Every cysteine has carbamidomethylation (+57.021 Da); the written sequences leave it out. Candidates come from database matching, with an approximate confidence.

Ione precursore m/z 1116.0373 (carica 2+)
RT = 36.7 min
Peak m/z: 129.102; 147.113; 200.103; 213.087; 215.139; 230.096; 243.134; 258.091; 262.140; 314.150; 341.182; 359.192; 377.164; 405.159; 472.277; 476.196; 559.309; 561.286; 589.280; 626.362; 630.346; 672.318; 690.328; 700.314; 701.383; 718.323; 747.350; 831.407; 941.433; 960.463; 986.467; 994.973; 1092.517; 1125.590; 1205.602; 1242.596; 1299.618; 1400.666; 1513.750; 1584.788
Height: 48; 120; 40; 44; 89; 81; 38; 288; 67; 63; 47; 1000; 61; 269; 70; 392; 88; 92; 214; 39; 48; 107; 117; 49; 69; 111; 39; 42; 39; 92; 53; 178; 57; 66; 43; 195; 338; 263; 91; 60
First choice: EIPCFALTGPNAGSDAASIPDK
ID confidence: near certain
Other candidates: -
Chemical formula: C96H151N25O34S | Calculated mass: 2230.0576 Da | Precursor mass error: +1.1 ppm | Neutral mass: 2230.060 Da
Marked peaks: 147.113 y1+; 262.140 y2+; 359.192 y3+; 472.277 y4+; 559.309 y5+; 630.346 y6+; 701.383 y7+; 960.463 y10+; 1242.596 y13+; 1299.618 y14+; 1400.666 y15+; 1513.750 y16+; 1584.788 y17+; 994.973 y20++; 243.134 b2+; 718.323 b6+; 831.407 b7+; 129.102 y1-H2O+; 341.182 y3-H2O+; 986.467 y20-NH3++; 700.314 b6-H2O+; 215.139 a2+; 690.328 a6+; 213.087 int PD; 230.096 int PC-CO; 258.091 int PC; 405.159 int PCF; 476.196 int PCFA; 589.280 int PCFAL

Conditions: Material from Legionella pneumophila was analysed. Enzyme: trypsin. How were the spectra acquired? On Q Exactive, using HCD.